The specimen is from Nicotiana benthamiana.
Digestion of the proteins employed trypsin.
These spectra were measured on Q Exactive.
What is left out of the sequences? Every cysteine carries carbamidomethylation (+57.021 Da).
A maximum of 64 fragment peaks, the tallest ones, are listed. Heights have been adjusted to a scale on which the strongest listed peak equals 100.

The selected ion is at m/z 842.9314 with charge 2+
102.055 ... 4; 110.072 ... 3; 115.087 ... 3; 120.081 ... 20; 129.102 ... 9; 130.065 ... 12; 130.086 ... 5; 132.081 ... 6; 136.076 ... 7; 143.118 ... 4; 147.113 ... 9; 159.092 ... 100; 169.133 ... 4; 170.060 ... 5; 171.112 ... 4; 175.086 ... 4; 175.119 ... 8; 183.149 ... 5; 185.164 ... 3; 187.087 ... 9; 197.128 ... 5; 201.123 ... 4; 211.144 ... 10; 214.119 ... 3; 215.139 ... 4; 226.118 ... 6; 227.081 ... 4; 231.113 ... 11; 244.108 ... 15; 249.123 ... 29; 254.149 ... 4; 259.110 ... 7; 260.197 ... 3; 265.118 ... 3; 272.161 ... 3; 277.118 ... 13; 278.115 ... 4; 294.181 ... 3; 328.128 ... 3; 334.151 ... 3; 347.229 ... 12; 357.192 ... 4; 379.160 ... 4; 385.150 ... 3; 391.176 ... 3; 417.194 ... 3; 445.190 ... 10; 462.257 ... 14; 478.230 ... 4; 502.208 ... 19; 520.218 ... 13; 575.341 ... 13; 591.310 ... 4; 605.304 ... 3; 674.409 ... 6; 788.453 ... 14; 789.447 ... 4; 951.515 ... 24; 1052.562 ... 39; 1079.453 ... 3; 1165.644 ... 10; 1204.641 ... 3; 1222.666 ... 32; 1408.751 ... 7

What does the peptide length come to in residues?
Its length is 14 residues.

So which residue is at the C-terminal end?
Lysine [K].

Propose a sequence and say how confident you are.
1. EFWGLTYNVLDSLK (confidence 99%)

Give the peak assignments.
102.055 [a1], 120.081 [F immonium], 129.102 [y1-18], 130.086 [y1-17], 136.076 [Y immonium], 143.118 [int(GL-28)], 147.113 [y1], 159.092 [W immonium], 171.112 [int(GL)], 197.128 [int(LT-18)], 201.123 [int(SL)], 214.119 [int(NV)], 215.139 [int(LT)], 244.108 [int(WG)], 249.123 [a2], 254.149 [int(GLT-18)], 259.110 [b2-18], 260.197 [y2], 265.118 [int(TY)], 272.161 [int(GLT)], 277.118 [b2], 278.115 [int(YN)], 347.229 [y3], 357.192 [int(WGL)], 379.160 [int(TYN)], 391.176 [int(FWG)], 445.190 [b3-18], 462.257 [y4], 478.230 [int(TYNV)], 502.208 [b4-18], 520.218 [b4], 575.341 [y5], 674.409 [y6], 788.453 [y7], 951.515 [y8], 1052.562 [y9], 1165.644 [y10], 1222.666 [y11], 1408.751 [y12]

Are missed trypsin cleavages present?
No.